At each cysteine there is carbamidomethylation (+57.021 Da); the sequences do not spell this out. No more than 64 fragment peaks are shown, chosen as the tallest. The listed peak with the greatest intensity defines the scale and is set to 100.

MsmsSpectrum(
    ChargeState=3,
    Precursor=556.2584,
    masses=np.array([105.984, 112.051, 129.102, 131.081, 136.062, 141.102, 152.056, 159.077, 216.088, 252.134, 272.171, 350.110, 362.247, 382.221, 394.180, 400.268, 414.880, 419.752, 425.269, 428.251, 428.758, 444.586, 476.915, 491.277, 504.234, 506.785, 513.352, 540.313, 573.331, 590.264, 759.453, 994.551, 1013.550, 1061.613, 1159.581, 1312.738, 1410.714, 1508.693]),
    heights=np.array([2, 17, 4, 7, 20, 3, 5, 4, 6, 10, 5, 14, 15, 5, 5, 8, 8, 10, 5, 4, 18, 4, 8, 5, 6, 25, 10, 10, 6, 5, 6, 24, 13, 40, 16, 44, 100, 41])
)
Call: SAPAT[Phospho]PDGS[Phospho]PIIKPR (prob. 80%); S[Phospho]APATPDGS[Phospho]PIIKPR (prob. 15%)
Measured neutral mass: 1665.753 Da
Explained peaks under the best match: {"a2+": 131.081, "b2+": 159.077, "y2+": 272.171, "internal PAT[Phospho]": 350.110, "y6++": 362.247, "y3+": 400.268, "y8-H3PO4++": 425.269, "y4+": 513.352, "y10-H3PO4+": 1061.613, "y10+": 1159.581, "y13-H3PO4+": 1410.714, "y13+": 1508.693}

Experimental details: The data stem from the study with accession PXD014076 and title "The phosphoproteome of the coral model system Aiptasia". Sample: Exaiptasia diaphana. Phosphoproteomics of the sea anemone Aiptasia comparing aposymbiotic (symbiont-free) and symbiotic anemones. The sample: material: whole anemones; extract: TiO2 phosphopeptide enrichment after high pH fractionation. The digest was prepared with trypsin. Fragments with a clear isotope pattern were recalculated as singly charged ions.